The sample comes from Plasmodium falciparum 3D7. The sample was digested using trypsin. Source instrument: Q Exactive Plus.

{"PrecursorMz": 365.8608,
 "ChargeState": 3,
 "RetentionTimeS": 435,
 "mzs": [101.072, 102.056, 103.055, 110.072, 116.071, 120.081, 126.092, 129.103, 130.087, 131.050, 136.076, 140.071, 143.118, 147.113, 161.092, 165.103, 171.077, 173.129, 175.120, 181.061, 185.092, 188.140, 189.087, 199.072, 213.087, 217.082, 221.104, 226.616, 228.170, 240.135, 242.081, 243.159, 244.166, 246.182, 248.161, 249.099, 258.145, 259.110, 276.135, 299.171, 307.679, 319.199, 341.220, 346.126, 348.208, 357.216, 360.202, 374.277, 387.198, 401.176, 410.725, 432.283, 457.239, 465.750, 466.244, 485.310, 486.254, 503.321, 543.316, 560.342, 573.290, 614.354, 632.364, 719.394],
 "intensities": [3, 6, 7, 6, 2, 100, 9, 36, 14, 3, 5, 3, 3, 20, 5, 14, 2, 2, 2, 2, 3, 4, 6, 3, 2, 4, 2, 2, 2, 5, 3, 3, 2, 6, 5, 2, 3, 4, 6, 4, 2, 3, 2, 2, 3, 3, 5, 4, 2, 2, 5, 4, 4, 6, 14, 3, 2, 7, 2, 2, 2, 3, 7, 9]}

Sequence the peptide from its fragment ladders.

Precursor m/z = 365.8608, charge = 3+, neutral mass = 1094.561 Da.

y ladder, starting at 19.018 for water plus a proton, read from the C-terminus:
y1 147.113: +128.095 = K
y2 246.182: +99.069 = V
y3 374.277: +128.095 = K
y4 503.321: +129.044 = E
y5 632.364: +129.043 = E
y6 719.394: +87.030 = S
Between the last y ion and the whole peptide (MH+): 376.17 = a gap (residues unknown)

From these steps alone: (376.17 Da)SEEKVK.

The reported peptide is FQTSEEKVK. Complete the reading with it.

FQT weighs 376.175, for the gap of 376.17.
The whole peptide comes to 1094.561 Da, against 1094.561 measured.

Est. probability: 99%
Ion assignments: 147.113 y1 | 246.182 y2 | 374.277 y3 | 503.321 y4 | 632.364 y5 | 719.394 y6 | 360.202 y6²⁺ | 410.725 y7²⁺ | 276.135 b2 | 129.103 y1-H2O | 130.087 y1-NH3 | 228.170 y2-H2O | 485.310 y4-H2O | 243.159 y4-H2O²⁺ | 614.354 y5-H2O | 307.679 y5-H2O²⁺ | 465.750 y8-H2O²⁺ | 466.244 y8-NH3²⁺ | 259.110 b2-NH3 | 161.092 int(TS-CO) | 171.077 int(TS-H2O) | 189.087 int(TS) | 199.072 int(SE-H2O) | 217.082 int(SE) | 240.135 int(EK-H2O) | 258.145 int(EK) | 346.126 int(SEE) | 357.216 int(EKV) | 486.254 int(EEKV) | 101.072 Q immonium | 102.056 E immonium | 120.081 F immonium